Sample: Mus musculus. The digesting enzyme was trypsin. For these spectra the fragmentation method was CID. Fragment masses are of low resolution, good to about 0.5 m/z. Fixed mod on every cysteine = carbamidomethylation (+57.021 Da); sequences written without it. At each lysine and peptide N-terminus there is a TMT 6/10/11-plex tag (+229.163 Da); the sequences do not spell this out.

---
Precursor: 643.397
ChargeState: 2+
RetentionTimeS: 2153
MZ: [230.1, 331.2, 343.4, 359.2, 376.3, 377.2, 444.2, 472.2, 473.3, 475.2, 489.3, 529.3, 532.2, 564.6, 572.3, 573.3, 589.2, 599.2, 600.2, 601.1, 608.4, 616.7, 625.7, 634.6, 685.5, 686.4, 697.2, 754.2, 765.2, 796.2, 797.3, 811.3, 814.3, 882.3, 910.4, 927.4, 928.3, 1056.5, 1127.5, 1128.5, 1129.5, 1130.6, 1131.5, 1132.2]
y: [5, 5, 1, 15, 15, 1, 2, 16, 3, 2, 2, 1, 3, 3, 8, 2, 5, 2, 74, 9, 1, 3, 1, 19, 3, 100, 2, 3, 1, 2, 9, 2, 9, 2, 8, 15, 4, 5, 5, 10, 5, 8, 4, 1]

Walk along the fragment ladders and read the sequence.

Neutral precursor mass: 1284.779 Da, from m/z 643.397 at charge 2+.

For the y series, read from the C-terminus and start from water plus a proton (19.018):
y1 376.3: +357.3 = K(+229.16)
y2 475.2: +98.9 = V
y3 532.2: +57.0 = G
y4 589.2: +57.0 = G
y5 686.4: +97.2 = P
y6 814.3: +127.9 = Q
y7 927.4: +113.1 = L/I
Final y -> MH+: 358.4 = E with the terminal +229.16

For the b series, read from the N-terminus and start from a proton (1.007):
b1 359.2: +358.2 = E with the terminal +229.16
b2 472.2: +113.0 = L/I
b3 600.2: +128.0 = Q
b4 697.2: +97.0 = P
b5 754.2: +57.0 = G
b6 811.3: +57.1 = G
Step from the final b ion to the whole peptide (MH+ - H2O): 456.5 = a mass that would fit K(+229.16) + V

The peptide matched here is ELQPGGVK; its mass is calculated as 1284.781 Da. The ladders do not distinguish L from I.

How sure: 99%
Fragment assignments: 686.4 -> y5; 600.2 -> b3; 472.2 -> b2; 927.4 -> y7; 376.3 -> y1; 359.2 -> b1; 797.3 -> y6-NH3; 601.1 -> b3 13C; 814.3 -> y6; 331.2 -> a1; 589.2 -> y4; 928.3 -> y7 13C; 532.2 -> y3; 754.2 -> b5; 473.3 -> b2 13C; 444.2 -> a2; 475.2 -> y2; 811.3 -> b6; 697.2 -> b4; 377.2 -> y1 13C